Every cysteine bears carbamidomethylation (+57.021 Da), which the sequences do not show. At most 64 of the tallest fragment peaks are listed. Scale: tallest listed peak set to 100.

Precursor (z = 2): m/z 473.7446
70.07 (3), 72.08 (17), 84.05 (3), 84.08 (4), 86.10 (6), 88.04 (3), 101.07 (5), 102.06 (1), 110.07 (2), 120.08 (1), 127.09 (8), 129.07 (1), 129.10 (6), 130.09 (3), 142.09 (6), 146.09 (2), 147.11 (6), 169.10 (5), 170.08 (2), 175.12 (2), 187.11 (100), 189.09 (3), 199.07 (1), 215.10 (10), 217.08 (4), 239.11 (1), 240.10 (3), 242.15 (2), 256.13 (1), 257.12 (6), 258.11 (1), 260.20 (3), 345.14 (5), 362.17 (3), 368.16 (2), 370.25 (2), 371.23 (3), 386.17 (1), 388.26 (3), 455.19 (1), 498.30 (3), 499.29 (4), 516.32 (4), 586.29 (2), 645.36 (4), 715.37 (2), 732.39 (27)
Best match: DVSEQQIK
Assignment confidence: 99%
PTMs: none; Calculated mass: 945.4767 Da; Mass error: -2.2 ppm; Share of listed intensity explained: 86%; Cleavages seen: 6 of 7; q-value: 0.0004; From protein: RRM domain-containing protein (FUG_LOCUS296755, A0A4U9FAF3); Taxon: Gibberella zeae; Precursor neutral mass: 945.475 Da
Peak identities:
70.07 3 unknown
72.08 17 imm. V
84.05 3 imm. E-18
84.08 4 imm. K-17
86.10 6 imm. L/I
88.04 3 a1
101.07 5 imm. Q
102.06 1 imm. E
110.07 2 unknown
120.08 1 unknown
127.09 8 unknown
129.07 1 unknown
129.10 6 y1-18
130.09 3 y1-17
142.09 6 unknown
146.09 2 unknown
147.11 6 y1
169.10 5 unknown
170.08 2 unknown
175.12 2 unknown
187.11 100 a2
189.09 3 int. SE-28
199.07 1 int. SE-18
215.10 10 b2
217.08 4 int. SE
239.11 1 unknown
240.10 3 int. EQ-18
242.15 2 int. QI
256.13 1 unknown
257.12 6 int. QQ
258.11 1 int. EQ
260.20 3 y2
345.14 5 int. SEQ
362.17 3 unknown
368.16 2 int. EQQ-18
370.25 2 y3-18
371.23 3 y3-17
386.17 1 int. EQQ
388.26 3 y3
455.19 1 unknown
498.30 3 y4-18
499.29 4 y4-17
516.32 4 y4
586.29 2 unknown
645.36 4 y5
715.37 2 y6-17
732.39 27 y6

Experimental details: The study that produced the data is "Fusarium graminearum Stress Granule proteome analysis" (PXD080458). Organism of origin: Fusarium graminearum. Stress granule-enriched fraction separated by SDS-PAGE; bands excised and trypsin digested; EASY-nLC-1000 with PepMap C18, 90 min gradient; Q Exactive, positive mode, data-dependent top-10 HCD. Digestion protease: trypsin. The mass spectrometer used for acquisition was Q Exactive.